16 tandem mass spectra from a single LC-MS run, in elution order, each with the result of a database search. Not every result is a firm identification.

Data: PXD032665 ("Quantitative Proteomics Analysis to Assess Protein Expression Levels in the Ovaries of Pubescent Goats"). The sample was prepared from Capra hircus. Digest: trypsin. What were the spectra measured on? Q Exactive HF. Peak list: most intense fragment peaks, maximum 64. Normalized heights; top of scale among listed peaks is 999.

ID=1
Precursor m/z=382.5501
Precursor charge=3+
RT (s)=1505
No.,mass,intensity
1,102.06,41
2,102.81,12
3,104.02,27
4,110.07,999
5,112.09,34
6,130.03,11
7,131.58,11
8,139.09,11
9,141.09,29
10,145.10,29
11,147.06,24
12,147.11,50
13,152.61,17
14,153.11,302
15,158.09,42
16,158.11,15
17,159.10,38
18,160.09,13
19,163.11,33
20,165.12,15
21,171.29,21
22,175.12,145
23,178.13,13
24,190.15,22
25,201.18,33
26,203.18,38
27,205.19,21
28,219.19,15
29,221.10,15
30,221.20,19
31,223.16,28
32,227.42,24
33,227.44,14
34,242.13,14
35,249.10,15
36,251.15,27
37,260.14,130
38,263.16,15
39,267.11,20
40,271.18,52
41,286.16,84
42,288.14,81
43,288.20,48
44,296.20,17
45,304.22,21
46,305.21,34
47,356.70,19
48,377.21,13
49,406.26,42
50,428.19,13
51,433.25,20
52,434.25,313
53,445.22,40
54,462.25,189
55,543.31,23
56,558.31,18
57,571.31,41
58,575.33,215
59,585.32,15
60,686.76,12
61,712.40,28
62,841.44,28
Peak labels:
175.12  y1 +R
462.25  y4 +GVM
575.33  y5 +I
712.40  y6 +H
356.70  y6++
434.25  b1 +(+304.21)-E
571.31  b2 +H
286.16  b2++
158.09  y1-NH3
445.22  y4-NH3
558.31  y5-NH3
406.26  a1
543.31  a2
223.16  internal HI-CO
251.15  internal HI
288.14  internal GVM
102.06  E immonium
110.07  H immonium
112.09  R-NH3 immonium
305.21  tag ion
Interpretation: (+304.21)-EHIGVMR
Confidence: possible
Could also be: nothing close
Precursor neutral mass: 1144.628 Da

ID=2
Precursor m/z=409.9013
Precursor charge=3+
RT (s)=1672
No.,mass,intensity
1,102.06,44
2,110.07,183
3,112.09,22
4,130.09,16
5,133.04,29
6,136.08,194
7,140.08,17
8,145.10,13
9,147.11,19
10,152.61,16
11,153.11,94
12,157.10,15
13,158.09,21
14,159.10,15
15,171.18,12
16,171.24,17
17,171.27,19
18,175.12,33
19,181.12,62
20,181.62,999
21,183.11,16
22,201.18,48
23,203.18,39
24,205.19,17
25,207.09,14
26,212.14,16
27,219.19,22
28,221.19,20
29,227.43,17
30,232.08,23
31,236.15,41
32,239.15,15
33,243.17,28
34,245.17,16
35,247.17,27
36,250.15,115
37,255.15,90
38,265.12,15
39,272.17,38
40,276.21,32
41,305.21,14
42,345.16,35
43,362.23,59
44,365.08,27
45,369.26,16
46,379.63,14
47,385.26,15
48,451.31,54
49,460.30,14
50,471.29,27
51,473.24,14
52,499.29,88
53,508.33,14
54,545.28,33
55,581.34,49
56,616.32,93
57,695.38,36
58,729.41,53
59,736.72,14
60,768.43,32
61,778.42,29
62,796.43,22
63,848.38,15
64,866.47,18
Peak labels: -
Interpretation: unassigned
Precursor neutral mass: 1226.682 Da

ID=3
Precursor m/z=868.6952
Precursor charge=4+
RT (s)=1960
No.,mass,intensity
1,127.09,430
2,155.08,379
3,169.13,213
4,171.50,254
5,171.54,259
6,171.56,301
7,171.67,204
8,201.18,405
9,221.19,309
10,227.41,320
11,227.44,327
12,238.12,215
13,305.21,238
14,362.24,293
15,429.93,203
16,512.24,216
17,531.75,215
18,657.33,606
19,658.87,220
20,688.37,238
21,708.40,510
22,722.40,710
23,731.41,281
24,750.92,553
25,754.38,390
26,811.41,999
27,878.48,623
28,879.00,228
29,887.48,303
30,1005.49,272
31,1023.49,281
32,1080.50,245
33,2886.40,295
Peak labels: -
Interpretation: unassigned
Precursor neutral mass: 3470.752 Da

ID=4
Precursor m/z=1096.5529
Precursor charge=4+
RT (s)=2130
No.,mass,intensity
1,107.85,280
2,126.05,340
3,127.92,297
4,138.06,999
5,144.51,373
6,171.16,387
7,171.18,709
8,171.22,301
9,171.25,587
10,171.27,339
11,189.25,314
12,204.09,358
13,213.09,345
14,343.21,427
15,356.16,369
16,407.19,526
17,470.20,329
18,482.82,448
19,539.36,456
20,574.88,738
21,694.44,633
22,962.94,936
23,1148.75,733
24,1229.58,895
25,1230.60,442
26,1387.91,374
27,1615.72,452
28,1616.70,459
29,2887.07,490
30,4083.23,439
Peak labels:
343.21  y3 +APR
1229.58  y12
1615.72  y16
962.94  y19++ +PPD
482.82  b3++ +(+304.21)-K(+304.21)LN
539.36  b4++ +L
1148.75  b5 +A
574.88  b5++
1387.91  b8 +PAA
694.44  b8++
213.09  internal PD
356.16  internal PSGN
407.19  internal PPPD
470.20  internal PSGNN
Interpretation: (+304.21)-K(+304.21)LNLAPAATTSSEPSGNNPPPDPSSDPNAETTGSEAPR
Confidence: possible
Could also be: nothing close
Precursor neutral mass: 4382.182 Da

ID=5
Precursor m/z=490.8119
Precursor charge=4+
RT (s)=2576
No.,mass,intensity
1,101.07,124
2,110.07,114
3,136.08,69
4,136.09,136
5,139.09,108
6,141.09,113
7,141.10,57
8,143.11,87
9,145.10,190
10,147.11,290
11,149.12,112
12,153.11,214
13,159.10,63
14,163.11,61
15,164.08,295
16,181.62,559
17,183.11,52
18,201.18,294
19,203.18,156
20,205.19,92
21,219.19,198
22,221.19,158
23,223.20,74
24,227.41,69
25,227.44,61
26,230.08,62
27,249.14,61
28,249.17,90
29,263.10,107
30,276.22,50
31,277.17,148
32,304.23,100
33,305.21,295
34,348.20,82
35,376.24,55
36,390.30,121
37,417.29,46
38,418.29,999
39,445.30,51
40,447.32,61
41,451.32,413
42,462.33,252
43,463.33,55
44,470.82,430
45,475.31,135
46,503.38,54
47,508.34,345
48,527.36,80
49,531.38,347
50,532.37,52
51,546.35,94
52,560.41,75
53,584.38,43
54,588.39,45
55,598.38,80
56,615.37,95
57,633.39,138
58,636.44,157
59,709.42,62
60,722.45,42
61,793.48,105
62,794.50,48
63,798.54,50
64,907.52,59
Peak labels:
451.32  y1 +K(+304.21)
527.36  y4++ +AVK(+304.21)
584.38  y5++ +N
418.29  b1 +(+304.21)-I
531.38  b2 +L
793.48  b4 +FD
907.52  b5 +N
633.39  y6-NH3++
390.30  a1
503.38  a2
305.21  tag ion
Interpretation: (+304.21)-ILFDNAVK(+304.21)K(+304.21)
Confidence: likely
Could also be: nothing close
Precursor neutral mass: 1959.218 Da

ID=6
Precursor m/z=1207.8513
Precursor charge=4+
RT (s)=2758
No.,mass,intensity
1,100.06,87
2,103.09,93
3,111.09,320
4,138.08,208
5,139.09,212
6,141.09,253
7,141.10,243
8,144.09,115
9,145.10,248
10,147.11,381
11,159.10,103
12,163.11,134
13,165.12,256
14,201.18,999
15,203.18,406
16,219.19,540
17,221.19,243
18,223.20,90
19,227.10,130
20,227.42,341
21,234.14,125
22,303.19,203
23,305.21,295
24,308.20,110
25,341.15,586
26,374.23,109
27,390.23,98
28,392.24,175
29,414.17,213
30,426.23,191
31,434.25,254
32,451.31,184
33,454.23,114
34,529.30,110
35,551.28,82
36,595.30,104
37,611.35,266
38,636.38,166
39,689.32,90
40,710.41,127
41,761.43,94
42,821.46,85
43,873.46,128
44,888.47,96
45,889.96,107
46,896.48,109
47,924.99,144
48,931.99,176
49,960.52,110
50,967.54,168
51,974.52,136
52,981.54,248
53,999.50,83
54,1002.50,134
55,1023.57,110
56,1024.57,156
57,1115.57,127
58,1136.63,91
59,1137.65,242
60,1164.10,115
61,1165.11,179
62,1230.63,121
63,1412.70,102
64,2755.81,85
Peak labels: -
Interpretation: no reliable match
Precursor neutral mass: 4827.376 Da

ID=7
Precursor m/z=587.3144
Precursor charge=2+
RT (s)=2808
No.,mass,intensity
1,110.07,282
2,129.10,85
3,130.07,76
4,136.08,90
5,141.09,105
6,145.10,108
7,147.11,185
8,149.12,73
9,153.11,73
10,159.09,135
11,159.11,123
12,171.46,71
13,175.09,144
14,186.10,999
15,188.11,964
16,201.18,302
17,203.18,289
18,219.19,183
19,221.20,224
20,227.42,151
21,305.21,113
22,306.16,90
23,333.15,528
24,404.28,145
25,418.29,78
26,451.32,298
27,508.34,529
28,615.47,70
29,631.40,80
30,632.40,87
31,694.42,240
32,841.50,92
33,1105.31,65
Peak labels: -
Interpretation: unknown
Precursor neutral mass: 1172.614 Da

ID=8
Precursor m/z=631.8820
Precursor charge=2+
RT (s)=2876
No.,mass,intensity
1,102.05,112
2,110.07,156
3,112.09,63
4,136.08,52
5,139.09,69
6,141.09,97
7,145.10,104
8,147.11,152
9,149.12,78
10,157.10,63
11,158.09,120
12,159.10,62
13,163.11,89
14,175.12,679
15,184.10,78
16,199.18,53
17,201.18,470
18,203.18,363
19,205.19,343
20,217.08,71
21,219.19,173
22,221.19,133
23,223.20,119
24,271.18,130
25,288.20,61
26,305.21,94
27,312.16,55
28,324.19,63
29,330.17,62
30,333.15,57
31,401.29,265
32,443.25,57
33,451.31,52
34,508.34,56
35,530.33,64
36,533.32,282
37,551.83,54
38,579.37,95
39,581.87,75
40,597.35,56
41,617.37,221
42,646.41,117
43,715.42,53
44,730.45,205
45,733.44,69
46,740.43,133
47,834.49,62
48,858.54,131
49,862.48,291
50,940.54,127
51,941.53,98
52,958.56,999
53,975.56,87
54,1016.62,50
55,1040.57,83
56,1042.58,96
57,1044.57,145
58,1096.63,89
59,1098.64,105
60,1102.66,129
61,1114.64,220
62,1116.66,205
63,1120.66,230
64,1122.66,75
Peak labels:
175.12  y1 +R
288.20  y2 +L
401.29  y3 +L
530.33  y4 +E
617.37  y5 +S
646.41  b3 +(+304.21)-IVE
733.44  b4 +S
862.48  b5 +E
975.56  b6 +L
158.09  y1-NH3
271.18  y2-NH3
715.42  b4-H2O
834.49  a5
312.16  internal SEL-H2O
330.17  internal SEL
443.25  internal SELL
102.05  E immonium
112.09  R-NH3 immonium
Interpretation: (+304.21)-IVESELLR
Confidence: likely
Could also be: (+304.21)-LDLISELR (unlikely)
The evidence is split between these peptides.
Precursor neutral mass: 1261.749 Da

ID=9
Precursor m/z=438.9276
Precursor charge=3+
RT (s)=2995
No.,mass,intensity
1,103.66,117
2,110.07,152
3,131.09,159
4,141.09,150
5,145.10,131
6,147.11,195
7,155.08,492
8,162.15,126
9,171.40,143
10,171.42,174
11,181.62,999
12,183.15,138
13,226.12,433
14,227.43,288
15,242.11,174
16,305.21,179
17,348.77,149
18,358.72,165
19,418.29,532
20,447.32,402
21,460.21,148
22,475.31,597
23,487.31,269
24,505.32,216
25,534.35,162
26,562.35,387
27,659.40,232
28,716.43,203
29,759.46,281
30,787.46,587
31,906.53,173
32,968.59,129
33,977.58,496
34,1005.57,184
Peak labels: -
Interpretation: unassigned
Precursor neutral mass: 1313.761 Da

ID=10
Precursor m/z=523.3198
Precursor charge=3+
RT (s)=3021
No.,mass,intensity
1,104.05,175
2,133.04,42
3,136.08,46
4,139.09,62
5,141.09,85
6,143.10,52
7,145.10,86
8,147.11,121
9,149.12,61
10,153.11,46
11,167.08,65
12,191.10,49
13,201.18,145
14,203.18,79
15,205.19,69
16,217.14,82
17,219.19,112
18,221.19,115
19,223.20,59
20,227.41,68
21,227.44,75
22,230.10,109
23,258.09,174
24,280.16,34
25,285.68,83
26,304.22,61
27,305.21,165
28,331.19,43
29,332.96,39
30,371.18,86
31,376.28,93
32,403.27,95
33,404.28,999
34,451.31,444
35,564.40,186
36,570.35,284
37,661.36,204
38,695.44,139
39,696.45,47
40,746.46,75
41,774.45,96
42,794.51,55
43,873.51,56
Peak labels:
451.31  y1 +K(+304.21)
564.40  y2 +L
695.44  y3 +M
794.51  y4 +V
404.28  b1 +(+304.21)-V
661.36  b3 +PC(+57.02)
774.45  b4 +L
873.51  b5 +V
376.28  a1
104.05  M immonium
133.04  C(cam) immonium
305.21  tag ion
Interpretation: (+304.21)-VPC(+57.02)LVMLK(+304.21)
Confidence: probable
Could also be: nothing close
PTMs: an iTRAQ 8-plex tag on the N-terminus, carbamidomethylation on C3 and an iTRAQ 8-plex tag on K8
Elemental formula: C57[13C]14H126N16[15N]2O16S2
Theoretical neutral mass: 1566.9451 Da
Mass error: -4.8 ppm
Backbone bonds with an ion: 6 of 7
Precursor neutral mass: 1566.938 Da

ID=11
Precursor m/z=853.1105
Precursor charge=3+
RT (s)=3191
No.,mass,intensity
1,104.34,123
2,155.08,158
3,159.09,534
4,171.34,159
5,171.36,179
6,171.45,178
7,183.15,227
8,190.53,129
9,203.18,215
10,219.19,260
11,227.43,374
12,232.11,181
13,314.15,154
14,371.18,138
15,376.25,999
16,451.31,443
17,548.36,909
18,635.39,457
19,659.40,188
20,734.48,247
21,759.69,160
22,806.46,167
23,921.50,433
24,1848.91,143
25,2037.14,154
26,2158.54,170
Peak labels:
451.31  y1 +K(+304.21)
548.36  y2 +P
635.39  y3 +S
376.25  b1 +(+304.21)-A
659.40  b4 +PSV
806.46  b5 +F
921.50  b6 +D
155.08  internal GP
159.09  W immonium
Interpretation: (+304.21)-APSVFDWDSSGPLC(+57.02)VSPK(+304.21)
Confidence: probable
Could also be: nothing close
PTMs: an iTRAQ 8-plex tag on the N-terminus, carbamidomethylation on C14 and an iTRAQ 8-plex tag on K18
Elemental formula: C101[13C]14H177N27[15N]2O34S
Theoretical neutral mass: 2556.3144 Da
Mass error: -1.8 ppm
Backbone bonds with an ion: 7 of 17
Precursor neutral mass: 2556.310 Da

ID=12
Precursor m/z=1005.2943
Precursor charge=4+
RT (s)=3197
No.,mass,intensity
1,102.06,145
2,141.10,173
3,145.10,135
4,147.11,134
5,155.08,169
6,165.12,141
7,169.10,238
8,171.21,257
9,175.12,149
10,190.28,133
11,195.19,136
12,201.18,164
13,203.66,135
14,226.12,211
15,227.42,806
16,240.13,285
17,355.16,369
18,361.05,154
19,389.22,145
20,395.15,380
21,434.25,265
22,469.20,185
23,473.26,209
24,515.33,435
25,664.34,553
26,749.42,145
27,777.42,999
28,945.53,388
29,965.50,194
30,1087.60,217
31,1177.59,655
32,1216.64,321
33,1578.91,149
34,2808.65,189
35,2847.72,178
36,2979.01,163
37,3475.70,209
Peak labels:
175.12  y1 +R
515.33  y4 +LQV
965.50  y8
1177.59  y10 +PD
434.25  b1 +(+304.21)-E
664.34  b3 +TE
777.42  b4 +L
945.53  b6 +PA
1087.60  b8 +AA
1216.64  b9 +E
141.10  internal PA-CO
155.08  internal PG
169.10  internal PA
226.12  internal PGA
240.13  internal PAA
355.16  internal AEPG
469.20  internal PGAEN
102.06  E immonium
Interpretation: (+304.21)-ETELPAAAEPGAENVLTLQGLK(+304.21)PDTAYDLQVR
Confidence: probable
Could also be: nothing close
PTMs: an iTRAQ 8-plex tag on the N-terminus and an iTRAQ 8-plex tag on K22
Elemental formula: C163[13C]14H289N45[15N]2O58
Theoretical neutral mass: 4017.1520 Da
Mass error: -1.0 ppm
Backbone bonds with an ion: 10 of 31
Precursor neutral mass: 4017.148 Da

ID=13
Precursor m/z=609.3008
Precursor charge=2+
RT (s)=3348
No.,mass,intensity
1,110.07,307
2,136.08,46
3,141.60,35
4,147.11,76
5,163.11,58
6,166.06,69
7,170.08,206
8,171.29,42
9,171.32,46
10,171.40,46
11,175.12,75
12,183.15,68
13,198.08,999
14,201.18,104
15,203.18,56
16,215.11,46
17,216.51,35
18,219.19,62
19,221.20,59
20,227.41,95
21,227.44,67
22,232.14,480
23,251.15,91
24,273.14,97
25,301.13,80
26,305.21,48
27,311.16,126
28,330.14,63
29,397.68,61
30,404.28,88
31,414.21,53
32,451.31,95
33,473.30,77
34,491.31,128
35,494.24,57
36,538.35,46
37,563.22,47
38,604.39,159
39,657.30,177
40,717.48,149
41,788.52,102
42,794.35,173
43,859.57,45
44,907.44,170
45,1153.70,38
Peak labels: -
Interpretation: no confident match
Precursor neutral mass: 1216.587 Da

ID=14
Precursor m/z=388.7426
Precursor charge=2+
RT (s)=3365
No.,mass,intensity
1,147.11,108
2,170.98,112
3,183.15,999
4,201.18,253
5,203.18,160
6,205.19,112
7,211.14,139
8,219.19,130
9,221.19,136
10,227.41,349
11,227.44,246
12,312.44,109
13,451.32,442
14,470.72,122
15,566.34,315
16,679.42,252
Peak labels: -
Interpretation: no confident match
Precursor neutral mass: 775.471 Da

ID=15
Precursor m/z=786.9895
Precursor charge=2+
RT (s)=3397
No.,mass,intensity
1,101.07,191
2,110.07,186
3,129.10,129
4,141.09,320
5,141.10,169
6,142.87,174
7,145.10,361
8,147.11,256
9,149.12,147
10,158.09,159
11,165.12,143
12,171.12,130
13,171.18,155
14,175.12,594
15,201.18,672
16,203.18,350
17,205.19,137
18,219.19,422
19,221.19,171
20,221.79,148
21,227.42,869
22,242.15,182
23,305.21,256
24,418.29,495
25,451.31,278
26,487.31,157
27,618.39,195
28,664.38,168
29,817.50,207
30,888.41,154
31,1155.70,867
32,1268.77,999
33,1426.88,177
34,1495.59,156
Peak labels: -
Interpretation: no peptide assigned
Precursor neutral mass: 1571.964 Da

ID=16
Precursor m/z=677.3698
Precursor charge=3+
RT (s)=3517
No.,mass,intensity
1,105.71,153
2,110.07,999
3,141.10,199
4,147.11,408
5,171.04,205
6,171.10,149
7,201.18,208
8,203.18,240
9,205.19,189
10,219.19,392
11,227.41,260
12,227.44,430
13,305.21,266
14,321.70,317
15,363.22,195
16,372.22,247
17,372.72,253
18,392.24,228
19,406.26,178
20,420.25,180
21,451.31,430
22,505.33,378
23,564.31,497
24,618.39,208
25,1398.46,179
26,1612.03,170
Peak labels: -
Interpretation: none found
Precursor neutral mass: 2029.088 Da